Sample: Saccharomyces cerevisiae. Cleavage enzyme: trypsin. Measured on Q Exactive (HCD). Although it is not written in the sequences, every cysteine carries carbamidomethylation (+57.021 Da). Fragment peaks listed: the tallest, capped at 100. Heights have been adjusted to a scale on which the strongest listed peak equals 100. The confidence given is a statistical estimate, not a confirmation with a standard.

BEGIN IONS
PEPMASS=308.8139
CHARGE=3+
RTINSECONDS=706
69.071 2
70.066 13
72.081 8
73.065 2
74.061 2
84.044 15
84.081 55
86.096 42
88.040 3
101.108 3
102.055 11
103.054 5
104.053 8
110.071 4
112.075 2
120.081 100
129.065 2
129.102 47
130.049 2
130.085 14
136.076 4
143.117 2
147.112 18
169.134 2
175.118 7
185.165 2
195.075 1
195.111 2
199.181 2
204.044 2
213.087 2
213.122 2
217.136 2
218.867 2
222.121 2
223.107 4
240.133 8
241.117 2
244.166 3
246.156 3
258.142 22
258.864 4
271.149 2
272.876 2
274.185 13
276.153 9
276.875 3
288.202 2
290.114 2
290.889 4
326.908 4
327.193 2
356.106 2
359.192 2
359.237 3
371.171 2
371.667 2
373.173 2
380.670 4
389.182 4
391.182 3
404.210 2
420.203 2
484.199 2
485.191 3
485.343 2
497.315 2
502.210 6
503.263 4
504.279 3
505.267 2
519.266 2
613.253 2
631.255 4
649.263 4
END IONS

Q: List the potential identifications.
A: FKEEDEK (firm, 98%)

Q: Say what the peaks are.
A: 74.061: y1++ | 84.044: imm(E-H2O) | 84.081: imm(K-NH3) | 88.040: imm(D) | 101.108: imm(K) | 102.055: imm(E) | 120.081: imm(F) | 129.102: y1-H2O+ | 130.085: y1-NH3+ | 147.112: y1+ | 258.142: y2-H2O+ | 276.153: y2+ | 373.173: y3-H2O+ | 380.670: y6-NH3++ | 389.182: y6++ | 391.182: y3+ | 502.210: y4-H2O+ | 631.255: y5-H2O+ | 649.263: y5+

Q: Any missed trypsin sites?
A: 1 altogether: after K2.